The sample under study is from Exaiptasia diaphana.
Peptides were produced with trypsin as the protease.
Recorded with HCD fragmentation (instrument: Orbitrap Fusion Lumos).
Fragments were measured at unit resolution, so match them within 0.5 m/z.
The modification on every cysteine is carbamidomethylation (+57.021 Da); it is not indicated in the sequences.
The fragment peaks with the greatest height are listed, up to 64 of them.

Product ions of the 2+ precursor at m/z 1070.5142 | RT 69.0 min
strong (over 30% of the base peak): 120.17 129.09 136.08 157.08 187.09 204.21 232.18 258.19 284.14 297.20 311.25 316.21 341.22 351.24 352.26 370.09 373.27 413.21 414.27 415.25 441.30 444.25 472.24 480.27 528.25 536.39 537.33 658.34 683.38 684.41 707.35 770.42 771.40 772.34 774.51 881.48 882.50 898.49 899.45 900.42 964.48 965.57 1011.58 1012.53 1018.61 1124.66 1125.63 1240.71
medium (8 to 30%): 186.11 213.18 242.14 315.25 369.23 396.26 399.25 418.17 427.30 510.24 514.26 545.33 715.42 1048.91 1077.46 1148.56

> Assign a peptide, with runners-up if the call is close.
GVADEATEQDILQSFGQFGK - near certain

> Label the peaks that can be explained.
- y7, 770.42
- y5, 536.39
- a2 or y1-H2O, 129.09
- y6, 683.38
- y3, 351.24
- y16^2+, 899.45
- y2, 204.21
- y9, 1011.58
- y8, 898.49
- imm(F), 120.17
- y10, 1124.66
- b2, 157.08
- b5, 472.24
- y2-H2O, 186.11
- a4, 315.25